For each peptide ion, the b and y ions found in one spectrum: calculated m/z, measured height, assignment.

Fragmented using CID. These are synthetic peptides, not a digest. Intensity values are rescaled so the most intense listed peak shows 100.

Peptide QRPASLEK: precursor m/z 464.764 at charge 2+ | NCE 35
147.113	24	y1
276.155	16	y2
285.167	20	b2
322.684	8	y6++
389.239	8	y3
391.711	16	b7++
400.735	8	y7++
453.257	16	b4
540.289	12	b5
644.361	44	y6
653.373	52	b6
782.416	100	b7
800.462	16	y7

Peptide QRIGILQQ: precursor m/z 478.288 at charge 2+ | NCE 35
147.076	29	y1
275.135	35	y2
285.167	32	b2
341.224	6	b6++
388.219	62	y3
398.251	24	b3
405.253	35	b7++
414.259	6	y7++
455.272	15	b4
558.325	9	y5
568.357	85	b5
671.409	50	y6
681.441	65	b6
809.499	100	b7

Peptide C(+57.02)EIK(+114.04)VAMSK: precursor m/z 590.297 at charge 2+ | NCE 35
234.145	38	y2
290.081	51	b2
365.185	52	y3
389.218	12	y6++
403.165	42	b3
436.222	100	y4
445.760	31	y7++
473.728	2	b7++
510.281	2	y8++
517.244	5	b8++
535.291	98	y5
645.302	23	b4
744.371	28	b5
777.429	97	y6
815.408	24	b6
890.513	83	y7
946.448	31	b7
1019.555	4	y8
1033.480	13	b8

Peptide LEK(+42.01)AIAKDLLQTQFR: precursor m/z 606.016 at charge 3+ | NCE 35
243.134	13	b2
276.150	4	y4++
322.187	19	y2
340.180	9	y5++
396.722	6	y6++
398.750	2	b7++
413.239	34	b3
450.246	20	y3
453.264	2	y7++
456.263	14	b8++
484.277	18	b4
510.777	2	y8++
512.805	30	b9++
551.294	61	y4
569.348	43	b10++
574.825	12	y9++
597.361	24	b5
610.343	1	y10++
633.377	27	b11++
666.885	42	y11++
668.398	20	b6
679.352	86	y5
683.901	8	b12++
702.404	41	y12++
747.930	7	b13++
787.457	100	y13++
792.436	22	y6
796.493	3	b7
821.464	5	b14++
851.978	9	y14++
905.520	5	y7
911.520	6	b8
1020.547	4	y8
1024.604	22	b9
1137.688	12	b10
1265.746	1	b11

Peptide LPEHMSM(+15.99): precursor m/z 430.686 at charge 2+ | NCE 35
166.053	7	y1
211.144	5	b2
253.085	10	y2
340.187	2	b3
348.163	2	b6++
374.144	100	y6++
384.126	13	y3
477.246	7	b4
521.185	5	y4
608.286	12	b5
650.227	13	y5
695.318	11	b6
747.280	40	y6

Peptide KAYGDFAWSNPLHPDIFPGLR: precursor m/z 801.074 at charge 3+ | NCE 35
288.203	3	y2
345.224	2	y3
420.224	1	b4
442.277	7	y4
457.758	6	y8++
470.222	1	b8++
513.738	1	b9++
526.288	9	y9++
535.251	8	b5
570.759	3	b10++
582.830	1	y10++
589.346	7	y5
619.285	6	b11++
631.356	8	y11++
675.828	3	b12++
682.320	6	b6
688.378	9	y12++
702.430	20	y6
731.894	11	y13++
744.357	45	b13++
753.357	9	b7
792.883	15	b14++
817.457	6	y7
824.933	9	y14++
850.397	8	b15++
860.452	17	y15++
914.509	100	y8
933.986	28	y16++
939.436	7	b8
980.473	5	b17++
991.500	6	y17++
1020.010	14	y18++
1026.468	3	b9
1028.999	3	b18++
1051.568	20	y9
1057.510	4	b19++
1101.542	28	y19++
1114.052	3	b20++
1137.061	30	y20++
1140.511	12	b10
1164.652	2	y10
1261.705	6	y11
1350.648	18	b12
1375.748	1	y12
1462.780	1	y13
1487.707	2	b13

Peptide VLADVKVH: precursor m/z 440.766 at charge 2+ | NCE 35
156.077	5	y1
213.160	31	b2
241.658	2	y4++
255.145	2	y2
284.197	5	b3
299.171	1	y5++
334.690	33	y6++
383.240	7	y3
391.232	28	y7++
399.224	7	b4
482.309	14	y4
498.292	2	b5
597.336	18	y5
668.373	100	y6
725.456	8	b7
781.457	3	y7

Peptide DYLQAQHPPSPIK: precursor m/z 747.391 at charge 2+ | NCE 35
279.098	10	b2
357.250	7	y3
392.182	6	b3
444.282	3	y4
487.775	1	y9++
520.240	3	b4
541.334	6	y5
551.804	6	y10++
591.277	10	b5
608.346	22	y11++
638.387	100	y6
674.338	2	b12++
689.878	24	y12++
719.336	7	b6
775.446	24	y7
856.395	53	b7
903.505	10	y8
953.448	3	b8
974.542	32	y9
1102.600	11	y10
1137.532	11	b10
1215.684	2	y11
1347.669	8	b12

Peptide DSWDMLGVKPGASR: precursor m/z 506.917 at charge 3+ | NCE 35
175.119	4	y1
203.066	6	b2
244.135	10	y5++
308.182	9	y6++
357.716	2	y7++
386.227	19	y8++
389.146	2	b3
390.210	3	y4
442.769	11	y9++
487.262	29	y5
516.745	1	b9++
565.803	57	y11++
615.357	1	y6
635.213	3	b5
658.843	100	y12++
702.359	1	y13++
748.297	5	b6
904.387	7	b8
1032.482	1	b9

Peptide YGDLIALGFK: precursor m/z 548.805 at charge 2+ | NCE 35
221.092	13	b2
294.181	4	y2
336.119	46	b3
351.203	32	y3
381.250	2	y7++
449.203	31	b4
464.287	21	y4
535.324	96	y5
562.287	33	b5
633.324	13	b6
648.408	100	y6
746.408	20	b7
761.492	35	y7
803.430	4	b8
876.519	46	y8
933.540	27	y9
950.498	8	b9

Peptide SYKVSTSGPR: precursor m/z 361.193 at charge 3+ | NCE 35
175.119	13	y1
208.616	3	y4++
259.140	3	y5++
272.172	3	y2
283.153	2	b5++
329.193	7	y3
333.676	10	b6++
416.225	15	y4
454.230	100	b9++
497.769	15	y9++
517.273	4	y5
565.298	2	b5
666.346	1	b6

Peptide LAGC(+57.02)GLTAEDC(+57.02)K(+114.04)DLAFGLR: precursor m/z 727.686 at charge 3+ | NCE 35
242.150	4	b3
246.650	1	y4++
282.169	1	y5++
288.203	5	y2
338.711	5	y6++
345.224	18	y3
396.224	3	y7++
402.181	6	b4
459.202	10	b5
492.293	40	y4
517.293	9	y8++
563.330	47	y5
572.286	17	b6
597.308	33	y9++
654.822	27	y10++
673.334	11	b7
676.414	24	y6
695.808	33	b12++
719.343	19	y11++
744.371	11	b8
753.322	9	b13++
754.862	21	y12++
791.441	27	y7
805.386	50	y13++
809.864	12	b14++
845.382	10	b15++
861.928	24	y14++
873.413	17	b9
890.438	100	y15++
918.916	5	b16++
947.427	7	b17++
970.454	36	y16++
988.440	9	b10
998.964	90	y17++
1003.969	5	b18++
1033.579	9	y8
1034.483	17	y18++
1148.471	3	b11
1193.609	8	y9
1308.636	5	y10
1437.679	2	y11
1505.636	2	b13
1609.764	1	y13

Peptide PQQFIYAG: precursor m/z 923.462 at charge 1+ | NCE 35
354.177	16	b3
501.246	19	b4
570.292	1	y5
614.330	50	b5
698.351	9	y6
777.393	69	b6
826.409	1	y7
848.430	100	b7